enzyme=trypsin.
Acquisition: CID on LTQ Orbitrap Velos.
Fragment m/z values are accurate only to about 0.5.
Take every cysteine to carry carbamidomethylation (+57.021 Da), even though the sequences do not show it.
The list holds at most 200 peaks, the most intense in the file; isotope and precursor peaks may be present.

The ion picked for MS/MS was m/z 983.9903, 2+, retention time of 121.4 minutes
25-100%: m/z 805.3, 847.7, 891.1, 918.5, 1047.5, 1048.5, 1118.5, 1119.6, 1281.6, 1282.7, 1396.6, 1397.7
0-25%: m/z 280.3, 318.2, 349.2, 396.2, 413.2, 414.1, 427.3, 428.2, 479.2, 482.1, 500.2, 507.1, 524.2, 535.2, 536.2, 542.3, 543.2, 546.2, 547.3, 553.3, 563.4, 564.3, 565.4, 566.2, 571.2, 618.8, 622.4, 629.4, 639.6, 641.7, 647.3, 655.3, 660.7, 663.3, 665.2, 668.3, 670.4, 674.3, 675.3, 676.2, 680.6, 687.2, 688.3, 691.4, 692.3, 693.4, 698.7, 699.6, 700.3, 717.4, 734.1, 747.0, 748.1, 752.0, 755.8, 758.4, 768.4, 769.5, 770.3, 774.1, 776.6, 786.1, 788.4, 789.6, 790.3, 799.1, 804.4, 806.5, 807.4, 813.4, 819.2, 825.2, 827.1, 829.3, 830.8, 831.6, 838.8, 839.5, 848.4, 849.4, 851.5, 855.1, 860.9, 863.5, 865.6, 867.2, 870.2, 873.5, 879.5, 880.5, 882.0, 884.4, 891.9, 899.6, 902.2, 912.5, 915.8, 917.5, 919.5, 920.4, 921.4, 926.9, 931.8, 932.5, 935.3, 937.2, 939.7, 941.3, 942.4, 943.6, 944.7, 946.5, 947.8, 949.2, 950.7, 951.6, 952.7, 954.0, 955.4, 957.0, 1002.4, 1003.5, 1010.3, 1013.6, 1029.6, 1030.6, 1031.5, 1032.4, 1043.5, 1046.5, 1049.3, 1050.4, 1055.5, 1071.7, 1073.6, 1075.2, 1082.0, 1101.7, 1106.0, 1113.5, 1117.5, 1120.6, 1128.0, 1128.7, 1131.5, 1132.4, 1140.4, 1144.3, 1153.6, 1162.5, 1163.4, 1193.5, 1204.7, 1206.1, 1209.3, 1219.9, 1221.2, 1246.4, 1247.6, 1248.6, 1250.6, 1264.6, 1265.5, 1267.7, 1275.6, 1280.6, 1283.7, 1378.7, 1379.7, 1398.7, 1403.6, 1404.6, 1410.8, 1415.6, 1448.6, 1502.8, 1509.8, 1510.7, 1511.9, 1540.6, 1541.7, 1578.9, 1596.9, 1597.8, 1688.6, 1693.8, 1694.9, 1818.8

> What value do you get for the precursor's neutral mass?
That works out to 1965.966 Da: (m/z − 1.00728) × 2.

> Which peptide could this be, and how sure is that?
ADSPSIDYAELLQHFEK(+4), confident

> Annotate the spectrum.
m/z 427.3: y3
m/z 564.3: y4
m/z 692.3: y5
m/z 805.3: y6
m/z 918.5: y7
m/z 1047.5: y8
m/z 1118.5: y9
m/z 1281.6: y10
m/z 1396.6: y11
m/z 1509.8: y12
m/z 799.1: y13^2
m/z 1693.8: y14
m/z 847.7: y14^2
m/z 891.1: y15^2
m/z 571.2: b6
m/z 1162.5: b11
m/z 1275.6: b12
m/z 1403.6: b13
m/z 1540.6: b14
m/z 546.2: y4-H2O
m/z 674.3: y5-H2O
m/z 1029.6: y8-H2O
m/z 1264.6: y10-NH3
m/z 1379.7: y11-NH3
m/z 882.0: y15-H2O^2
m/z 553.3: b6-H2O
m/z 668.3: b7-H2O
m/z 428.2: y3 isotope
m/z 565.4: y4 isotope
m/z 693.4: y5 isotope
m/z 806.5: y6 isotope
m/z 919.5: y7 isotope
m/z 1030.6: y8-H2O isotope
m/z 1048.5: y8 isotope
m/z 1119.6: y9 isotope
m/z 1265.5: y10-NH3 isotope
m/z 1282.7: y10 isotope
m/z 1404.6: b13 isotope
m/z 1510.7: y12 isotope
m/z 1541.7: b14 isotope

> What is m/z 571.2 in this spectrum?
m/z 571.2 = b6; the first 6 residues (ADSPSI), charge 1+.

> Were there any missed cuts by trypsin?
None present.

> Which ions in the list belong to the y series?
y3, y4, y5, y6, y7, y8, y9, y10, y11, y12, y13, y14 and y15.